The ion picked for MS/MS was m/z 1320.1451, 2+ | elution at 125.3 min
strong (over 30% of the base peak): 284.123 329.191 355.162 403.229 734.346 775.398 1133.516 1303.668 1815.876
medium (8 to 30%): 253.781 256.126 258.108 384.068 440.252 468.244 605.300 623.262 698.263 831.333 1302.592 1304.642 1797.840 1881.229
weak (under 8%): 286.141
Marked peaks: y3 +VER (403.229), y7 (775.398), y13 (1303.668), y19 (1815.876), b3 +EGA (258.108), b4 +P (355.162), PGE internal (284.123), AVD internal (286.141), PGEAL internal (468.244)
Candidate sequences:
1) EGAPGEALVPGSGVDSAGVVDSAVDVER [tentative]
Observed mass: 2638.276 Da

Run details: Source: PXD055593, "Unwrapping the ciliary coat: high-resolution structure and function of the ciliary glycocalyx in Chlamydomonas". Origin (species): Chlamydomonas reinhardtii. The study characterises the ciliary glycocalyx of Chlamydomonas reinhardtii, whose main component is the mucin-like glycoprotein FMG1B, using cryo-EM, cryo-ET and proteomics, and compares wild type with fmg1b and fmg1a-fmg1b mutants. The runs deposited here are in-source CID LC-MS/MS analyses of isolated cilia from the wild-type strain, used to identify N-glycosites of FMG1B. Sample conditions: strain: M32; genotype: wild type; material: isolated cilia. Digestion: trypsin. MS instrument: Q Exactive HF | fragmentation: HCD.